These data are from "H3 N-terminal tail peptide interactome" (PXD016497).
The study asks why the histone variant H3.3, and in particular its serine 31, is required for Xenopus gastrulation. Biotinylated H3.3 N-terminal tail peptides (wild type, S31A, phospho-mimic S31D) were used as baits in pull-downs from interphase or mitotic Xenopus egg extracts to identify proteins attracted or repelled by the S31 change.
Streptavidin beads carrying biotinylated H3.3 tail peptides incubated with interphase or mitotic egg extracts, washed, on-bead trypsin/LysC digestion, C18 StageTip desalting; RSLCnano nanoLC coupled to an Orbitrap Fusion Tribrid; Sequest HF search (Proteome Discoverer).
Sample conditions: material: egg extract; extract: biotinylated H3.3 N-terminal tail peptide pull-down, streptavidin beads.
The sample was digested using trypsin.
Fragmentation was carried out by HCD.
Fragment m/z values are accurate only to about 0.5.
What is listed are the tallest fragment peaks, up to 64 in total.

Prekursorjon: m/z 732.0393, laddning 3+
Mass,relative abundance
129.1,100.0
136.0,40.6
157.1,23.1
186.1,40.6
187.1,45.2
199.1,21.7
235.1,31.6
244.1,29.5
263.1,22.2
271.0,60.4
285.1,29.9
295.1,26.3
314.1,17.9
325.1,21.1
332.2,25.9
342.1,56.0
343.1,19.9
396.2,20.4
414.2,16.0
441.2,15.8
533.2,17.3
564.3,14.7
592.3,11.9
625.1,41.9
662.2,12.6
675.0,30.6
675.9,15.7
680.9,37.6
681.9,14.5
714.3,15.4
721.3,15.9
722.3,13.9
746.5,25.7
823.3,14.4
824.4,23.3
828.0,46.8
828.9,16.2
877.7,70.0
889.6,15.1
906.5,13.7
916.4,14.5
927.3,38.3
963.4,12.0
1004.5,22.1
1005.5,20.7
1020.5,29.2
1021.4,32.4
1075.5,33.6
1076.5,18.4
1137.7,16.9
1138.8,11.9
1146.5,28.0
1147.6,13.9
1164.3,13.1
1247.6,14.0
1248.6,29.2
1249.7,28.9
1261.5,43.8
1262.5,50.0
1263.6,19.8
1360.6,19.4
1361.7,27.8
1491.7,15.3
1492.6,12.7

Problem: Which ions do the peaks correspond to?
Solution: {"129.1": "a2 or y1-H2O", "136.0": "immonium Y", "157.1": "b2", "271.0": "b3", "314.1": "a4", "325.1": "b4-NH3", "342.1": "b4", "441.2": "b5", "533.2": "y5", "680.9": "y13++", "746.5": "y14++", "828.0": "y15++", "877.7": "y16++", "889.6": "y8", "916.4": "b9-NH3", "927.3": "y17++", "1004.5": "y9", "1075.5": "y10", "1076.5": "y10 isotope", "1146.5": "y11", "1147.6": "y11 isotope", "1261.5": "y12", "1360.6": "y13", "1491.7": "y14", "1492.6": "y14 isotope"}

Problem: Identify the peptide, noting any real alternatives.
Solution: GVNAVVYMVDAADLDKVEASK [99%]

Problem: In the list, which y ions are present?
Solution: y5, y8, y9, y10, y11, y12, y13, y14, y15, y16 and y17.

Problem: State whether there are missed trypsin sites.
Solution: 1 in total, after K16.